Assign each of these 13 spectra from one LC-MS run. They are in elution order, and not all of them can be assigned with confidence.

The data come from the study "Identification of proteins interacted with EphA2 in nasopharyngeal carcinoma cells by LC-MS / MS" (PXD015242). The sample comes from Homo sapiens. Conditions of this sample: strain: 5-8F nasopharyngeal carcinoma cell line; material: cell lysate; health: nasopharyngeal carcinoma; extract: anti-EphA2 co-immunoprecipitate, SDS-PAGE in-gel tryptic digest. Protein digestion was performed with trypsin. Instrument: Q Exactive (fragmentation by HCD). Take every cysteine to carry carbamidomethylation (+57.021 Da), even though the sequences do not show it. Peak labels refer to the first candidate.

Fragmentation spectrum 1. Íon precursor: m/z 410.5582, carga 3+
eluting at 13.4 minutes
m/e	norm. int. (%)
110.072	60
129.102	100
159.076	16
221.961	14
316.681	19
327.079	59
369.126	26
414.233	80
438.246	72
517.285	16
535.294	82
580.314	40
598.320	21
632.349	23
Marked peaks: 438.246 y4 | 535.294 y5 | 632.349 y6 | 316.681 y6(2+) | 414.233 b4 | 598.320 b6 | 129.102 y1-18 | 580.314 b6-18 | 159.076 a2 | 110.072 immonium H
Candidate: DAKVPSPPPGHK
Posterior probability: 90%
Could also be: nothing close
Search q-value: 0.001 | Neutral mass: 1228.653 Da

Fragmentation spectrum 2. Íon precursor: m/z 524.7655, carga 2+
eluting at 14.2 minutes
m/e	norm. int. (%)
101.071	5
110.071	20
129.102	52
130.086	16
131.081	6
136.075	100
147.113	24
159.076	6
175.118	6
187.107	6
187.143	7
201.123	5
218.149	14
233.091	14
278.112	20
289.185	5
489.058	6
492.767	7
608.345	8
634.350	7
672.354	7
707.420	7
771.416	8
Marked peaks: 147.113 y1 | 218.149 y2 | 289.185 y3 | 672.354 y6 | 771.416 y7 | 278.112 b2 | 129.102 y1-18 | 130.086 y1-17 | 201.123 y2-17 | 608.345 y6-64 | 707.420 y7-64 | 492.767 parent-64(2+) | 110.071 immonium H | 136.075 immonium Y
Candidate: YNVM(ox)HVAAK
Posterior probability: 99%
Could also be: nothing close
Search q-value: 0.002 | Neutral mass: 1047.516 Da

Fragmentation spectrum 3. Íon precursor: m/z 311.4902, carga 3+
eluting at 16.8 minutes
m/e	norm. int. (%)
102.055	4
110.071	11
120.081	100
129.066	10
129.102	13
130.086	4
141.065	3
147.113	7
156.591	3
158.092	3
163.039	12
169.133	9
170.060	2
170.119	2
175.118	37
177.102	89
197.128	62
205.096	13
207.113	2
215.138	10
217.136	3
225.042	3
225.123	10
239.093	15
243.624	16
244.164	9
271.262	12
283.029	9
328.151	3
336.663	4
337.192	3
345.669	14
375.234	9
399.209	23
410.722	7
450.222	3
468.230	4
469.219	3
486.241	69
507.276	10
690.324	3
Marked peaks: 175.118 y1 | 156.591 y2(2+) | 399.209 y3 | 486.241 y4 | 243.624 y4(2+) | 690.324 y6 | 345.669 y6(2+) | 158.092 y1-17 | 468.230 y4-18 | 469.219 y4-17 | 336.663 y6-18(2+) | 225.123 b2-18 | 102.055 a1 | 215.138 a2 | 177.102 internal GF-28 | 205.096 internal GF | 110.071 immonium H | 120.081 immonium F
Candidate: ELGFSSHR
Posterior probability: 99%
Could also be: nothing close
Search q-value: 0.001 | Neutral mass: 931.449 Da

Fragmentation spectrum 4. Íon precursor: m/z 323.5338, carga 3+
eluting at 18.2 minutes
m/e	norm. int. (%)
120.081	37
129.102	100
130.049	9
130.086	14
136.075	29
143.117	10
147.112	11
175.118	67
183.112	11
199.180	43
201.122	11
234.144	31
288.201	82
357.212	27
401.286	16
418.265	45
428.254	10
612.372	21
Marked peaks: 175.118 y1 | 288.201 y2 | 401.286 y3 | 428.254 y7(2+) | 357.212 b3
Candidate: LKDPNIIR
Posterior probability: 95%
Could also be: nothing close
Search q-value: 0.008 | Neutral mass: 967.580 Da

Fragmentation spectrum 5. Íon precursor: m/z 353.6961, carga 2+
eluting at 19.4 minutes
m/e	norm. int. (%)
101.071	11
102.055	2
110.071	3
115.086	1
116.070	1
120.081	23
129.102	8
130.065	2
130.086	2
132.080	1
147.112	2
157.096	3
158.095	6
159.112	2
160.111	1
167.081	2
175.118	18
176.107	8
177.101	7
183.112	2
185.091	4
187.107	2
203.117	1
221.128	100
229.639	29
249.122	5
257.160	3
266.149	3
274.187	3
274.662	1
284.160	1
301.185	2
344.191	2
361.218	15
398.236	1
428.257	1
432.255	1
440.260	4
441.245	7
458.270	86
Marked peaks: none made
Candidate: unassigned
Neutral mass: 705.378 Da

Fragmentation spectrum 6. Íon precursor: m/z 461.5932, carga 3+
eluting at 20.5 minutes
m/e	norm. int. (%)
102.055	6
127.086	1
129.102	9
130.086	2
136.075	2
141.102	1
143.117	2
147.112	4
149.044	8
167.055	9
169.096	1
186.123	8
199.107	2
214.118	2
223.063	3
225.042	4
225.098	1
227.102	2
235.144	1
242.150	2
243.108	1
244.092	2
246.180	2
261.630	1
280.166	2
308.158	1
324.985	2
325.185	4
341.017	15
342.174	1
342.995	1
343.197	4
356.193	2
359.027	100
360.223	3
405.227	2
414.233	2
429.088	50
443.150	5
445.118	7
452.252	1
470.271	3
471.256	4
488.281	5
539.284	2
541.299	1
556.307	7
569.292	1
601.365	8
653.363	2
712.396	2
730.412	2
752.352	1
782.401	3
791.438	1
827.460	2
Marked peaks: 556.307 y4 | 712.396 y5 | 405.227 y6(2+) | 827.460 b8 | 414.233 b8(2+) | 235.144 b5-18(2+) | 653.363 b7-18
Candidate: KLSASSPRMLHR
Posterior probability: 55%
Could also be: TLSAAARRSFFR (prob. 5%)
The evidence is split between these peptides.
Neutral mass: 1381.758 Da

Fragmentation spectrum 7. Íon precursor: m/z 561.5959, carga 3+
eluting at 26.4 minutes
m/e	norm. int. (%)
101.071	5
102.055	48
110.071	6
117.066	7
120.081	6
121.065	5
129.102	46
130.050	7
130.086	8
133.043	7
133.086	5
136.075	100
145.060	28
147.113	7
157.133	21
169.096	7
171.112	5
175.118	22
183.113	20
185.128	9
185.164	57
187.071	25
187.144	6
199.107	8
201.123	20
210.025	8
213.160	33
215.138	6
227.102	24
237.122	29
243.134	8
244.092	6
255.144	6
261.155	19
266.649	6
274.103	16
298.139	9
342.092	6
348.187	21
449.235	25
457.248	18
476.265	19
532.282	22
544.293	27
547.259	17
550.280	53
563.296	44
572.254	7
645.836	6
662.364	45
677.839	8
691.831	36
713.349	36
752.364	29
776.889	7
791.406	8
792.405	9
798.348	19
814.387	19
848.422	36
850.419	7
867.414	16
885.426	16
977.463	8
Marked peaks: 147.113 y1 | 261.155 y3 | 348.187 y4 | 449.235 y5 | 550.280 y6 | 713.349 y7 | 814.387 y8 | 885.426 y9 | 213.160 b2 | 572.254 b5 | 798.348 b7 | 129.102 y1-18 | 130.086 y1-17 | 867.414 y9-18 | 547.259 y11-18(2+) | 185.164 a2 | 298.139 internal PEA | 102.055 immonium E | 136.075 immonium Y
Candidate: VLEDDPEATYTTSGGK
Posterior probability: 99%
Could also be: nothing close
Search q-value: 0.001 | Neutral mass: 1681.766 Da

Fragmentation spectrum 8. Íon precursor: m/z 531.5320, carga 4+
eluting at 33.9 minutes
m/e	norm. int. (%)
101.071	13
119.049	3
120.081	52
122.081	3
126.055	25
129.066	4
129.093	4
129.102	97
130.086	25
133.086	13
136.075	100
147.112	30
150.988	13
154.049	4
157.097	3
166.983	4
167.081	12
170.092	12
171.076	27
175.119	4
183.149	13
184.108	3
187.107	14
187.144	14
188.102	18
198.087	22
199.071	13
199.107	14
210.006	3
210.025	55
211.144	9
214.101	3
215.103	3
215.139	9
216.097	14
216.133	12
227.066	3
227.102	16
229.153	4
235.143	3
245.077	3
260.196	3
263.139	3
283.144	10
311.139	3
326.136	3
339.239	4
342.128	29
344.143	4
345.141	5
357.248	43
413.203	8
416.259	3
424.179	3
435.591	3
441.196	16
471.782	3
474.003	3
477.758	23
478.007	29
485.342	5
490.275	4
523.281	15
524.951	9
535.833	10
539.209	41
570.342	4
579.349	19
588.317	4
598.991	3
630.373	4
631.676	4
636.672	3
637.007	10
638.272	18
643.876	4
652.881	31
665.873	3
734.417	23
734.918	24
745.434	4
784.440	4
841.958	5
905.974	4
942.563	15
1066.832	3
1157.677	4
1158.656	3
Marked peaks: 147.112 y1 | 260.196 y2 | 357.248 y3 | 485.342 y4 | 942.563 y8 | 471.782 y8(2+) | 535.833 y9(2+) | 1157.677 y10 | 579.349 y10(2+) | 652.881 y11(2+) | 435.591 y11(3+) | 734.417 y12(2+) | 905.974 y15(2+) | 636.672 y16(3+) | 477.758 y16(4+) | 216.097 b2 | 129.102 y1-18 | 130.086 y1-17 | 339.239 y3-18 | 570.342 y10-18(2+) | 643.876 y11-18(2+) | 198.087 b2-18 | 199.071 b2-17 | 424.179 b4-18 | 539.209 b5-18 | 638.272 b6-18 | 101.071 a1 | 188.102 a2 | 183.149 internal PL-28 | 187.107 internal DV-28 | 199.107 internal PE-28 | 211.144 internal PL | 215.103 internal DV | 216.133 internal SK | 227.066 internal ED-18 | 227.102 internal PE | 235.143 internal VY-28 | 245.077 internal ED | 263.139 internal VY | 283.144 internal YF-28 | 311.139 internal YF | 326.136 internal EDV-18 | 342.128 internal PED | 344.143 internal EDV | 345.141 internal SEQ | 441.196 internal PEDV | 120.081 immonium F | 136.075 immonium Y | 478.007 y16(4+) isotope | 734.918 y12(2+) isotope
Candidate: QSPEDVYFSKSEQLKPLK
Posterior probability: 99%
Could also be: nothing close
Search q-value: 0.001 | Neutral mass: 2122.099 Da

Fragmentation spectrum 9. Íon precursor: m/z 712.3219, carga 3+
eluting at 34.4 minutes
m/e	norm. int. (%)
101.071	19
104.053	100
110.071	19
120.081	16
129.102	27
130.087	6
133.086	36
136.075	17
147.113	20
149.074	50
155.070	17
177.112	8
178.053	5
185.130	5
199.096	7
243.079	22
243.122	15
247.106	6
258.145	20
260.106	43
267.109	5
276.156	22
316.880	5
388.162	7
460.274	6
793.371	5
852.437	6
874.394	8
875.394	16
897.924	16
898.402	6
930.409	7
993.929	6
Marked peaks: 147.113 y1 | 276.156 y2 | 460.274 y4 | 852.437 y8 | 874.394 y15(2+) | 260.106 b2 | 388.162 b3 | 930.409 b16(2+) | 129.102 y1-18 | 130.087 y1-17 | 258.145 y2-18 | 993.929 y17-17(2+) | 243.079 b2-17 | 185.130 internal AI | 267.109 internal EH | 101.071 immonium Q | 104.053 immonium M | 110.071 immonium H | 120.081 immonium F | 136.075 immonium Y
Candidate: MQQYTEHFM(ox)AAGYTAIEK
Posterior probability: 90%
Could also be: nothing close
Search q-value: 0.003 | Neutral mass: 2133.944 Da

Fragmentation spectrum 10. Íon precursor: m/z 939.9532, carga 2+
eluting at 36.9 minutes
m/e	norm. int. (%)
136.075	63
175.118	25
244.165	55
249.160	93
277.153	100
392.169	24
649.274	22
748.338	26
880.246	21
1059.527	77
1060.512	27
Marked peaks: 175.118 y1 | 392.169 y3 | 649.274 y5 | 748.338 y6 | 1059.527 y9 | 277.153 b2 | 249.160 a2 | 136.075 immonium Y
Candidate: YLIGSGDNPTIVQEGCR
Posterior probability: 90%
Could also be: nothing close
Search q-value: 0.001 | Neutral mass: 1877.892 Da

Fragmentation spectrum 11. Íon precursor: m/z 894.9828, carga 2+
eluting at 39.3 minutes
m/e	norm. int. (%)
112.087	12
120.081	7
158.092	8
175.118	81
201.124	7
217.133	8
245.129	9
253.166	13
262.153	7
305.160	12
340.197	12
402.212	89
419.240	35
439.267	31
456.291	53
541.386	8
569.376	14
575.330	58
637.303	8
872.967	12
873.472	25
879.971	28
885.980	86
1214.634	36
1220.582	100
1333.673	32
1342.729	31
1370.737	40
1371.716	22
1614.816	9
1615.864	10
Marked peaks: 175.118 y1 | 419.240 y3 | 575.330 y5 | 1220.582 y12 | 1333.673 y13 | 456.291 b4 | 569.376 b5 | 1214.634 b12 | 1370.737 b14 | 158.092 y1-17 | 305.160 y2-17 | 402.212 y3-17 | 439.267 b4-17 | 1342.729 a14 | 885.980 parent-18(2+) | 201.124 internal SI | 217.133 internal PF-28 | 245.129 internal PF | 112.087 immonium R-17 | 120.081 immonium F
Candidate: VSIRLPSTSGSEGVPFR
Posterior probability: 90%
Could also be: nothing close
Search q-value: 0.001 | Neutral mass: 1787.951 Da

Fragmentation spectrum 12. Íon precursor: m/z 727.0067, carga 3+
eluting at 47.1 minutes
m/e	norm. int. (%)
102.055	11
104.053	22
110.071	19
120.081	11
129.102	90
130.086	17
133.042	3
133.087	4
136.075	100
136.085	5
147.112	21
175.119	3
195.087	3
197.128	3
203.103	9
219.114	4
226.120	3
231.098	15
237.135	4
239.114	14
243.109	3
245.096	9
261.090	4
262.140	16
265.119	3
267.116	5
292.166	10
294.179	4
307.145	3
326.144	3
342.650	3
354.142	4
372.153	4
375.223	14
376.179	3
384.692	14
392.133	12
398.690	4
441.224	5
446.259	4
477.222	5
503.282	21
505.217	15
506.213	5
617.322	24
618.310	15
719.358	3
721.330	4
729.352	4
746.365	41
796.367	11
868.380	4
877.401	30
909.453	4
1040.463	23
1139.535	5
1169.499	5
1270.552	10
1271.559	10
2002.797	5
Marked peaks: 147.112 y1 | 262.140 y2 | 375.223 y3 | 446.259 y4 | 503.282 y5 | 617.322 y6 | 746.365 y7 | 877.401 y8 | 1040.463 y9 | 1169.499 y10 | 1270.552 y11 | 292.166 b2 | 796.367 b6 | 398.690 b6(2+) | 909.453 b7 | 1139.535 b9 | 129.102 y1-18 | 130.086 y1-17 | 729.352 y7-17 | 721.330 parent-17(3+) | 203.103 internal TE-28 | 231.098 internal TE | 243.109 internal NGA | 245.096 internal PM(ox) | 261.090 internal ME | 372.153 internal ENGA | 505.217 internal PM(ox)M(ox)I | 102.055 immonium E | 104.053 immonium M | 136.075 immonium Y | 1271.559 y11 isotope
Candidate: YKPM(ox)M(ox)IITEYMENGALDK
Posterior probability: 99%
Could also be: nothing close
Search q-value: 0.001 | Neutral mass: 2177.998 Da

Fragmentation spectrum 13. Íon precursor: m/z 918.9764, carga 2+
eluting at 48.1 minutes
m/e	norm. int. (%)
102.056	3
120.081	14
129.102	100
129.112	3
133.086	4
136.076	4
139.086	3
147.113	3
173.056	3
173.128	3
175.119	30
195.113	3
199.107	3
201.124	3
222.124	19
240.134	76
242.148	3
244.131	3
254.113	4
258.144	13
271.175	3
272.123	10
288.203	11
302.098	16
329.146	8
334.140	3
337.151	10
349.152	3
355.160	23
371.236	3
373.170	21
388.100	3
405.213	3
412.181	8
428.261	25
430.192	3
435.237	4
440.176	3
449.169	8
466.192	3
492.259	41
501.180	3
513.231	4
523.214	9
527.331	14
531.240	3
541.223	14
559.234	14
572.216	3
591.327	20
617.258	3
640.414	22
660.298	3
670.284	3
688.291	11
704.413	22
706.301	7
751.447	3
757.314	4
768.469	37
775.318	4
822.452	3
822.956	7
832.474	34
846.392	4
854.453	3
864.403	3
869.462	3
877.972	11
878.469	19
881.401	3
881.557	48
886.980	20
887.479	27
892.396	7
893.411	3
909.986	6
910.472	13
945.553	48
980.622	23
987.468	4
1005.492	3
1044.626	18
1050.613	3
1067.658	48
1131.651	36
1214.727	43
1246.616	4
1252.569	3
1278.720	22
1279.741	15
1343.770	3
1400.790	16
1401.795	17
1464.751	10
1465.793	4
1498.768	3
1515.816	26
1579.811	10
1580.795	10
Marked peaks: 175.119 y1 | 288.203 y2 | 435.237 y3 | 492.259 y4 | 591.327 y5 | 704.413 y6 | 832.474 y7 | 945.553 y8 | 1044.626 y9 | 1131.651 y10 | 1278.720 y11 | 1579.811 y14 | 854.453 y15(2+) | 258.144 b2 | 373.170 b3 | 430.192 b4 | 559.234 b5 | 706.301 b6 | 892.396 b8 | 1005.492 b9 | 1246.616 b11 | 271.175 y2-17 | 428.261 y4-64 | 527.331 y5-64 | 640.414 y6-64 | 768.469 y7-64 | 881.557 y8-64 | 980.622 y9-64 | 1067.658 y10-64 | 1214.727 y11-64 | 1343.770 y12-64 | 1400.790 y13-64 | 1515.816 y14-64 | 822.452 y15-64(2+) | 240.134 b2-18 | 355.160 b3-18 | 412.181 b4-18 | 541.223 b5-18 | 688.291 b6-18 | 775.318 b7-18 | 987.468 b9-18 | 102.056 a1 | 531.240 a5 | 864.403 a8 | 886.980 parent-64(2+) | 910.472 parent-17(2+) | 173.056 internal DG | 242.148 internal LQ | 302.098 internal DGE | 334.140 internal GEF | 120.081 immonium F | 129.112 immonium R | 887.479 parent-64(2+) isotope | 1401.795 y13-64 isotope
Candidate: EKDGEFSVLQLVGM(ox)LR
Posterior probability: 99%
Could also be: nothing close
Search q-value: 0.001 | Neutral mass: 1835.938 Da